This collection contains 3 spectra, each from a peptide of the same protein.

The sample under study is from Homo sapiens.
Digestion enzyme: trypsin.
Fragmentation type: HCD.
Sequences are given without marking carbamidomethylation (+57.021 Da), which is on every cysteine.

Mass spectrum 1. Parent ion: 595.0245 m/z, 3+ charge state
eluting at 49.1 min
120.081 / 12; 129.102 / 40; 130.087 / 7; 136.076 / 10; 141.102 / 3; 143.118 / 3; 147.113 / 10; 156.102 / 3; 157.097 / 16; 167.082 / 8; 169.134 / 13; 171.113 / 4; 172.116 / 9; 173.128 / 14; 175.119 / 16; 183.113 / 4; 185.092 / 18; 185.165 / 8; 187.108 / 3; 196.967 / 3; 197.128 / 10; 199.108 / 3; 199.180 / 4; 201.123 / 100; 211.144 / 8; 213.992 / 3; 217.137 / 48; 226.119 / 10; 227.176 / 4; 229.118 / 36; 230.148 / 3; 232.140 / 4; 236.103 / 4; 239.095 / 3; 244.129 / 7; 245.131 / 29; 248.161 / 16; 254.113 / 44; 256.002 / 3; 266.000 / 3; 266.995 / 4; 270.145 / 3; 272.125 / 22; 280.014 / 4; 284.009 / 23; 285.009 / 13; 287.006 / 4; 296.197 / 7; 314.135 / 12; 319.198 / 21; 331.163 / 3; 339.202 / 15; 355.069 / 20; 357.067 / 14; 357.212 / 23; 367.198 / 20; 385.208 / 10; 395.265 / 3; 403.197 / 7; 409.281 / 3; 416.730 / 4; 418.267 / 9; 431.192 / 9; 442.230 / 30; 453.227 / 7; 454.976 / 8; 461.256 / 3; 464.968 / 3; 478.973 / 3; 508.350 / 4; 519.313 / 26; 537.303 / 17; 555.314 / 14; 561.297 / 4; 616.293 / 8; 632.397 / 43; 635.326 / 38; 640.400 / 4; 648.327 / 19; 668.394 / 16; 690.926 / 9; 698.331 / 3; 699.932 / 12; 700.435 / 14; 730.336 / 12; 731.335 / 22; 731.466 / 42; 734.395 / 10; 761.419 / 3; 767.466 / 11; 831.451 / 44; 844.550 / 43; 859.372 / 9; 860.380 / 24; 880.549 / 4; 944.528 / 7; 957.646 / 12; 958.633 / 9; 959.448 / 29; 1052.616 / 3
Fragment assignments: 147.113 -> y1, 248.161 -> y2, 319.198 -> y3, 418.267 -> y4, 519.313 -> y5, 632.397 -> y6, 731.466 -> y7, 844.550 -> y8, 699.932 -> y13++, 185.092 -> b2, 272.125 -> b3, 385.208 -> b4, 698.331 -> b7, 129.102 -> y1-H2O, 130.087 -> y1-NH3, 230.148 -> y2-H2O, 201.123 -> y4-NH3++, 690.926 -> y13-H2O++, 167.082 -> b2-H2O, 254.113 -> b3-H2O, 367.198 -> b4-H2O, 461.256 -> b9-H2O++, 157.097 -> a2, 244.129 -> a3, 357.212 -> a4, 314.135 -> internal PTD, 442.230 -> internal PTDK, 555.314 -> internal PTDKL, 668.394 -> internal PTDKLL, 700.435 -> y13++ iso1
Match: PSSIPTDKLLVITVATK
Match confidence: high, 99%

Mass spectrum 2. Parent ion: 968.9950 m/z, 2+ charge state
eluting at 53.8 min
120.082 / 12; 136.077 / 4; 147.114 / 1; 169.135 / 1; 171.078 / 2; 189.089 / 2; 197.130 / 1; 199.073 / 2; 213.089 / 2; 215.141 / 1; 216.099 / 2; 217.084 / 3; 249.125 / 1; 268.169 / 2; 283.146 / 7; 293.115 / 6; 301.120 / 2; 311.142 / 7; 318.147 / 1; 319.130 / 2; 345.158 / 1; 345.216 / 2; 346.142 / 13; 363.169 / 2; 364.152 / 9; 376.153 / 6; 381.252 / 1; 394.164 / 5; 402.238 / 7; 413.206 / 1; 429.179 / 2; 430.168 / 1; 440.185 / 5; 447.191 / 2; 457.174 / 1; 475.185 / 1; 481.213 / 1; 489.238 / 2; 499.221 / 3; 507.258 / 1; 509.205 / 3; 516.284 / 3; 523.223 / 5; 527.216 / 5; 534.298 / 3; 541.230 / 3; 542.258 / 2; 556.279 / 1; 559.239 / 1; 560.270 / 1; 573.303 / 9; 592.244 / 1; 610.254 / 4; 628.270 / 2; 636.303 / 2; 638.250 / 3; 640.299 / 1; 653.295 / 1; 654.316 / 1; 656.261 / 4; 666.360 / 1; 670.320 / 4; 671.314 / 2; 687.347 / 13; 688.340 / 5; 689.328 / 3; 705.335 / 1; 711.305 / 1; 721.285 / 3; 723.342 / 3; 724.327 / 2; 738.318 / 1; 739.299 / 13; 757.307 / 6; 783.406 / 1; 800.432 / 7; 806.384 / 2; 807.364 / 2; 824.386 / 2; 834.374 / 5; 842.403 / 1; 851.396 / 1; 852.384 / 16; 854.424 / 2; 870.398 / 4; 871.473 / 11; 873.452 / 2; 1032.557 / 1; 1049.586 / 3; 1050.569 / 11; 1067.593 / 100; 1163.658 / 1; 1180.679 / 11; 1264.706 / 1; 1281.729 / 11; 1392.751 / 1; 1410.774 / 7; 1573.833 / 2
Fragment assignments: 147.114 -> y1, 345.216 -> y3, 402.238 -> y4, 516.284 -> y5, 573.303 -> y6, 687.347 -> y7, 800.432 -> y8, 871.473 -> y9, 1067.593 -> y11, 534.298 -> y11++, 1180.679 -> y12, 1281.729 -> y13, 1410.774 -> y14, 1573.833 -> y15, 217.084 -> b2, 364.152 -> b3, 527.216 -> b4, 656.261 -> b5, 757.307 -> b6, 870.398 -> b7, 556.279 -> y6-NH3, 670.320 -> y7-NH3, 783.406 -> y8-NH3, 1049.586 -> y11-H2O, 1050.569 -> y11-NH3, 1163.658 -> y12-NH3, 1264.706 -> y13-NH3, 1392.751 -> y14-H2O, 199.073 -> b2-H2O, 346.142 -> b3-H2O, 509.205 -> b4-H2O, 638.250 -> b5-H2O, 739.299 -> b6-H2O, 852.384 -> b7-H2O, 189.089 -> a2, 499.221 -> a4, 628.270 -> a5, 842.403 -> a7, 169.135 -> internal PV-CO, 197.130 -> internal PV, 215.141 -> internal TL, 249.125 -> internal TF, 268.169 -> internal PVA, 283.146 -> internal FY-CO, 293.115 -> internal YE, 311.142 -> internal FY, 376.153 -> internal YET-H2O, 381.252 -> internal LPVA, 394.164 -> internal YET, 440.185 -> internal FYE, 541.230 -> internal TFYE, 120.082 -> imm F, 136.077 -> imm Y
Match: N[+0.9840]TFYETLPVAINGNGPTK
Match confidence: high, 99%

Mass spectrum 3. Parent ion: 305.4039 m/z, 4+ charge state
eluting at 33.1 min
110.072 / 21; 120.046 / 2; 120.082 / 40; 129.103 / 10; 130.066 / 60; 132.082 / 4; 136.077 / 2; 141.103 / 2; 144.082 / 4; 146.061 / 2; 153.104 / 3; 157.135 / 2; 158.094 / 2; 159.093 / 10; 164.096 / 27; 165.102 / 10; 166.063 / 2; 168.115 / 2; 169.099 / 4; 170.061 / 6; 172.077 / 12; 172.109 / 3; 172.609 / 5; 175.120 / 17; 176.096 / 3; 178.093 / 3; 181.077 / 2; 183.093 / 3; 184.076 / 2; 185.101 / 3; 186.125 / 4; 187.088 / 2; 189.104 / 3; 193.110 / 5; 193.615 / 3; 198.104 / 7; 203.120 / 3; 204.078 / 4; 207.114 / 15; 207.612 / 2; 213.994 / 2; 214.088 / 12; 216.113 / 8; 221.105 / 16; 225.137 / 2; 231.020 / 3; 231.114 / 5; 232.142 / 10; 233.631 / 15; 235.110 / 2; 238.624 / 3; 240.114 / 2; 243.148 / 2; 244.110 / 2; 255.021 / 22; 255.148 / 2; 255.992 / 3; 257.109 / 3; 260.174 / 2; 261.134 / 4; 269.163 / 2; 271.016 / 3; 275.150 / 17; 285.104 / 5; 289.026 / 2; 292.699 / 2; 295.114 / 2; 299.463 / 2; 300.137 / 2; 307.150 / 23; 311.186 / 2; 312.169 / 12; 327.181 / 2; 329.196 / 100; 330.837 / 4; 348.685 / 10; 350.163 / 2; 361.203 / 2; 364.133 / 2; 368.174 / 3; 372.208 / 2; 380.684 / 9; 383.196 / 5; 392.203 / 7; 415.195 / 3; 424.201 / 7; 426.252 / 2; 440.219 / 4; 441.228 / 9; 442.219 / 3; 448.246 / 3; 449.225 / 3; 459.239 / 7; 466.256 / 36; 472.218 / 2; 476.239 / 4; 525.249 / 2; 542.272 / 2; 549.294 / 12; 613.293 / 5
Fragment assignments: 175.120 -> y1, 232.142 -> y2, 329.196 -> y3, 165.102 -> y3++, 466.256 -> y4, 233.631 -> y4++, 613.293 -> y5, 307.150 -> y5++, 380.684 -> y6++, 424.201 -> y7++, 186.125 -> b2, 372.208 -> b3, 459.239 -> b4, 158.094 -> y1-NH3, 311.186 -> y3-H2O, 312.169 -> y3-NH3, 448.246 -> y4-H2O, 449.225 -> y4-NH3, 549.294 -> y5-CH4SO, 275.150 -> y5-CH4SO++, 348.685 -> y6-CH4SO++, 392.203 -> y7-CH4SO++, 415.195 -> y7-H2O++, 168.115 -> b2-H2O, 169.099 -> b2-NH3, 178.093 -> b3-NH3++, 441.228 -> b4-H2O, 368.174 -> b6-H2O++, 207.114 -> internal SF-CO, 216.113 -> internal GW-CO, 235.110 -> internal SF, 244.110 -> internal GW, 257.109 -> internal M[+15.9949]H-CO, 285.104 -> internal M[+15.9949]H, 295.114 -> internal FM[+15.9949], 110.072 -> imm H, 120.082 -> imm F, 159.093 -> imm W
Match: KGWSFM[+15.9949]HPGR
Match confidence: high, 99%

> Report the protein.
Procollagen-lysine,2-oxoglutarate 5-dioxygenase 2 (PLOD2, O00469).

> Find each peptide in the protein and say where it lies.
PSSIPTDKLLVITVATK (31-47), NTFYETLPVAINGNGPTK (242-259), KGWSFMHPGR (704-713).

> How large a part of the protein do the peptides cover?
45 of 737 residues, which is 6%.